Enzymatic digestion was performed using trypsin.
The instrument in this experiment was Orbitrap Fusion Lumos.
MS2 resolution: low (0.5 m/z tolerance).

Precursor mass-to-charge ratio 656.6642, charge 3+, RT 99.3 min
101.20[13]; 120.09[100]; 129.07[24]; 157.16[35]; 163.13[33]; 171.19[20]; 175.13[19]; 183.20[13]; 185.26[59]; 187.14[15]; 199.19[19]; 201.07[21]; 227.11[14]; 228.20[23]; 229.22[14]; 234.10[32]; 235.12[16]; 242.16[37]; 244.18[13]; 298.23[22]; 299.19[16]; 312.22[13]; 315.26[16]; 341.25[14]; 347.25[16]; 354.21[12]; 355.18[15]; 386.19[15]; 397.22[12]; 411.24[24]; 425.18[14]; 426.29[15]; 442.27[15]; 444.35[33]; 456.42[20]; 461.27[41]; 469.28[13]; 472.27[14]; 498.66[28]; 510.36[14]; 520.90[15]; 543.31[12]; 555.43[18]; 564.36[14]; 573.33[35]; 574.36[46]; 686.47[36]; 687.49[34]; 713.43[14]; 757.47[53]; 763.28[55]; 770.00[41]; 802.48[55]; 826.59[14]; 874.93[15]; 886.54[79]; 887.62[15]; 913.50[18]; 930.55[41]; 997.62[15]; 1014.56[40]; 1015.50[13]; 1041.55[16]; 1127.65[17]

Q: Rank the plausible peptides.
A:
* IGGASFDDFQQDLLNLSK	99%

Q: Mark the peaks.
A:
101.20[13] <none>; 120.09[100] <imm(F)>; 129.07[24] <y1-H2O>; 157.16[35] <none>; 163.13[33] <none>; 171.19[20] <b2>; 175.13[19] <none>; 183.20[13] <none>; 185.26[59] <none>; 187.14[15] <none>; 199.19[19] <none>; 201.07[21] <none>; 227.11[14] <none>; 228.20[23] <b3>; 229.22[14] <none>; 234.10[32] <y2>; 235.12[16] <none>; 242.16[37] <none>; 244.18[13] <none>; 298.23[22] <none>; 299.19[16] <none>; 312.22[13] <none>; 315.26[16] <none>; 341.25[14] <none>; 347.25[16] <y3>; 354.21[12] <none>; 355.18[15] <none>; 386.19[15] <b5>; 397.22[12] <none>; 411.24[24] <none>; 425.18[14] <none>; 426.29[15] <none>; 442.27[15] <none>; 444.35[33] <none>; 456.42[20] <none>; 461.27[41] <y4>; 469.28[13] <none>; 472.27[14] <none>; 498.66[28] <none>; 510.36[14] <none>; 520.90[15] <y9-H2O++>; 543.31[12] <none>; 555.43[18] <none>; 564.36[14] <none>; 573.33[35] <none>; 574.36[46] <y5>; 686.47[36] <none>; 687.49[34] <y6>; 713.43[14] <none>; 757.47[53] <none>; 763.28[55] <b8>; 770.00[41] <none>; 802.48[55] <y7>; 826.59[14] <y14-H2O++>; 874.93[15] <none>; 886.54[79] <none>; 887.62[15] <none>; 913.50[18] <y8-NH3>; 930.55[41] <y8>; 997.62[15] <none>; 1014.56[40] <none>; 1015.50[13] <none>; 1041.55[16] <y9-NH3>; 1127.65[17] <none>